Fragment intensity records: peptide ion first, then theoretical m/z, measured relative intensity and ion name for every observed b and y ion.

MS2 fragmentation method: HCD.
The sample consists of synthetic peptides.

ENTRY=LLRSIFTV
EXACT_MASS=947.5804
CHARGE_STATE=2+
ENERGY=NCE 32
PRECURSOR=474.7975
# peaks
- 118.09; 37 y1
- 219.13; 54 y2
- 227.18; 3 b2
- 366.20; 1 y3
- 383.28; 9 b3
- 416.26; 7 b7++
- 470.31; 13 b4
- 583.39; 55 b5
- 722.42; 12 y6
- 730.46; 100 b6
- 831.51; 36 b7
- 835.50; 6 y7
END

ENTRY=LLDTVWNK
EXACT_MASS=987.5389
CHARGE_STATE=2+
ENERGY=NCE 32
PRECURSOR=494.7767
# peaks
- 147.11; 10 y1
- 227.18; 34 b2
- 261.16; 41 y2
- 342.20; 9 b3
- 443.25; 3 b4
- 447.24; 56 y3
- 546.30; 14 y4
- 647.35; 24 y5
- 762.38; 100 y6
- 875.46; 43 y7
END

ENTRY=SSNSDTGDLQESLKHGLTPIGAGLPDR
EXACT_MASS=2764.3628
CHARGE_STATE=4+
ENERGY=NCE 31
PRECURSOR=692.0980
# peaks
- 175.07; 24 b2
- 175.12; 15 y1
- 194.10; 4 y3++
- 289.11; 4 b3
- 376.15; 7 b4
- 387.20; 40 y3
- 448.25; 35 y9++
- 491.17; 4 b5
- 498.78; 6 y10++
- 500.28; 6 y4
- 557.30; 36 y5
- 592.22; 2 b6
- 628.34; 16 y6
- 652.36; 5 y13++
- 685.36; 100 y7
- 716.41; 3 y14++
- 725.39; 5 y21+++
- 759.07; 8 y22+++
- 764.27; 4 b8
- 772.95; 2 y15++
- 797.42; 8 y23+++
- 798.45; 17 y8
- 816.47; 5 y16++
- 826.43; 12 y24+++
- 864.44; 8 y25+++
- 880.99; 7 y17++
- 885.42; 2 b17++
- 895.50; 37 y9
- 935.94; 4 b18++
- 945.02; 4 y18++
- 996.55; 7 y10
- 1001.56; 3 y19++
- 1087.58; 5 y21++
- 1109.63; 2 y11
- 1138.11; 3 y22++
- 1166.65; 5 y12
- 1195.62; 2 y23++
- 1303.71; 2 y13
END

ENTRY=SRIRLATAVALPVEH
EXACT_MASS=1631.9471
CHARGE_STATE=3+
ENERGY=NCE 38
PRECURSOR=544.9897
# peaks
- 156.08; 100 y1
- 241.12; 1 y4++
- 244.14; 1 b2
- 257.17; 2 b4++
- 285.12; 15 y2
- 384.19; 2 y3
- 399.75; 1 b7++
- 435.27; 7 b8++
- 481.24; 8 y4
- 484.80; 24 b9++
- 520.32; 69 b10++
- 576.86; 60 b11++
- 625.39; 19 b12++
- 674.92; 10 b13++
- 739.45; 9 b14++
- 968.60; 1 b9
- 1039.64; 5 b10
- 1152.72; 5 b11
END

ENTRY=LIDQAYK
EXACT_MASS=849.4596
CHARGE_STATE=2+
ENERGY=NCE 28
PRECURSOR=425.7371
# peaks
- 147.11; 5 y1
- 227.18; 12 b2
- 310.18; 10 y2
- 369.20; 1 y6++
- 381.21; 8 y3
- 509.27; 9 y4
- 624.30; 100 y5
- 737.38; 33 y6
END

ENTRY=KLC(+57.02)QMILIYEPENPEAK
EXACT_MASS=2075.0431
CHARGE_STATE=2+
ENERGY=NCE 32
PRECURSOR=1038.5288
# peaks
- 147.11; 8 y1
- 218.15; 31 y2
- 242.19; 5 b2
- 347.19; 2 y3
- 444.25; 93 y4
- 530.28; 6 b4
- 558.29; 28 y5
- 582.32; 3 b9++
- 661.32; 15 b5
- 687.33; 5 y6
- 774.40; 37 b6
- 784.38; 100 y7
- 887.48; 36 b7
- 913.43; 21 y8
- 965.48; 2 b16++
- 974.48; 7 y16++
- 1000.57; 37 b8
- 1076.49; 50 y9
- 1163.63; 15 b9
- 1189.57; 35 y10
- 1292.67; 24 b10
- 1302.66; 40 y11
- 1415.74; 18 y12
- 1518.77; 4 b12
- 1546.78; 9 y13
- 1632.81; 6 b13
- 1834.87; 4 y15
END